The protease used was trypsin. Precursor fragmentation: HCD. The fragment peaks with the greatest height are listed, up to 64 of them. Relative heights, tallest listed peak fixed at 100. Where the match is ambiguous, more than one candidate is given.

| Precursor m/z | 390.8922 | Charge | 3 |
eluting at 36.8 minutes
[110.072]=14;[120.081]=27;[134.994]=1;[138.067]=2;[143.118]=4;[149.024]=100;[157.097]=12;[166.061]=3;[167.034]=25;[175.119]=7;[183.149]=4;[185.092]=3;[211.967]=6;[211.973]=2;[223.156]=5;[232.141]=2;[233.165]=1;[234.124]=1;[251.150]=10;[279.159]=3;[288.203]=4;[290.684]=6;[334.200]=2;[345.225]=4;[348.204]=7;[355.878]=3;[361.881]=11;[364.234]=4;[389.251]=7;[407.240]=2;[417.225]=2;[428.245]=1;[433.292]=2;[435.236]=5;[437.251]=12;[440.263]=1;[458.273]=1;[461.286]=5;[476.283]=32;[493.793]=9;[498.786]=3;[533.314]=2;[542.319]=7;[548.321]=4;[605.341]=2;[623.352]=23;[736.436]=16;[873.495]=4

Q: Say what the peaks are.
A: 175.12 y1 | 288.20 y2 | 389.25 y3 | 476.28 y4 | 623.35 y5 | 736.44 y6 | 873.50 y7 | 437.25 y7²⁺ | 493.79 y8²⁺ | 542.32 y9²⁺ | 361.88 y9³⁺ | 185.09 b2 | 435.24 b4 | 548.32 b5 | 458.27 y4-H2O | 605.34 y5-H2O | 428.25 y7-H2O²⁺ | 533.31 y9-H2O²⁺ | 417.23 b4-H2O | 157.10 a2 | 407.24 a4 | 223.16 internal-LH-CO | 251.15 internal-LH | 348.20 internal-PLH | 364.23 internal-LHL | 461.29 internal-PLHL | 110.07 imm H | 120.08 imm F

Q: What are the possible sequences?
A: SPLHLFSTLR [99%]